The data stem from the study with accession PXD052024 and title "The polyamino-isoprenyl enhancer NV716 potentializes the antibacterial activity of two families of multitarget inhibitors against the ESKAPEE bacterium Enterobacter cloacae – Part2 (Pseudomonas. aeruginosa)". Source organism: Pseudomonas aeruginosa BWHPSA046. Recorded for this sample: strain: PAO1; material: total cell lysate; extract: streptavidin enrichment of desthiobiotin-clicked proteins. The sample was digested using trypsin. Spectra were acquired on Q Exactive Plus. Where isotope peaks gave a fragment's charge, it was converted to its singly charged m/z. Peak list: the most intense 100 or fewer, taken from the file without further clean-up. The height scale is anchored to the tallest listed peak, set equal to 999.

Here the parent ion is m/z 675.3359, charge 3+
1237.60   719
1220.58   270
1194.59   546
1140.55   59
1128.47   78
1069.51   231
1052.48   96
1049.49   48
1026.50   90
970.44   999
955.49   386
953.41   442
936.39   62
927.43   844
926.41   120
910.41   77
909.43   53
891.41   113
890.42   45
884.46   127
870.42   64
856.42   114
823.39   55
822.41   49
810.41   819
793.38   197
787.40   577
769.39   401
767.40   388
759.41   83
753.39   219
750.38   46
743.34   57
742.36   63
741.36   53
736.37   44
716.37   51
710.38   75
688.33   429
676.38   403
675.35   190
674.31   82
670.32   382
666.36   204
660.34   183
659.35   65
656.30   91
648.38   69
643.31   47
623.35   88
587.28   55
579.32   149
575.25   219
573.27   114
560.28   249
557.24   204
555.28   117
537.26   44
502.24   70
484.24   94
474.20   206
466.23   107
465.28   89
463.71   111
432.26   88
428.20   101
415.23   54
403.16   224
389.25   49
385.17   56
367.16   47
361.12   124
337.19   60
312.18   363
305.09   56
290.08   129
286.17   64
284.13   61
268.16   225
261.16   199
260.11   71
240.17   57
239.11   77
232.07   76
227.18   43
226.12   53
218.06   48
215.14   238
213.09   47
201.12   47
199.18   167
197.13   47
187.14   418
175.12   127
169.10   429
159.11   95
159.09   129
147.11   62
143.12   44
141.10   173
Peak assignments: 147.11: y1, 261.16: y2, 432.26: y3, 579.32: y4, 666.36: y5, 753.39: y6, 810.41: y7, 970.44: y8, 1069.51: y9, 1140.55: y10, 1237.60: y11, 215.14: b2, 286.17: b3, 575.25: b5, 688.33: b6, 787.40: b7, 884.46: b8, 955.49: b9, 415.23: y3-NH3, 736.37: y6-NH3, 793.38: y7-NH3, 953.41: y8-NH3, 1052.48: y9-NH3, 1220.58: y11-NH3, 716.37: y13-H2O++, 197.13: b2-H2O, 268.16: b3-H2O, 428.20: b4-H2O, 557.24: b5-H2O, 670.32: b6-H2O, 769.39: b7-H2O, 187.14: a2, 660.34: a6, 759.41: a7, 141.10: internal-PA-CO, 169.10: internal-PA, 218.06: internal-C(cam)G, 232.07: internal-AC(cam), 260.11: internal-VC(cam), 290.08: internal-C(cam)E, 305.09: internal-C(cam)GS, 361.12: internal-AC(cam)E, 403.16: internal-C(cam)EI, 474.20: internal-LAC(cam)E, 502.24: internal-C(cam)EIV
Peptide matches:
* TLAC(cam)EIVPAVC(cam)GSSFK(carb)NK | fairly high, 90%
Modifications: carbamidomethylation on C4, carbamidomethylation on C11 and carbamylation on K16
Molecular formula: C86H142N24O28S2
Explained intensity: 62%
Protein: Elongation factor G 1 (fusA, Q9HWD2)
Species: Pseudomonas aeruginosa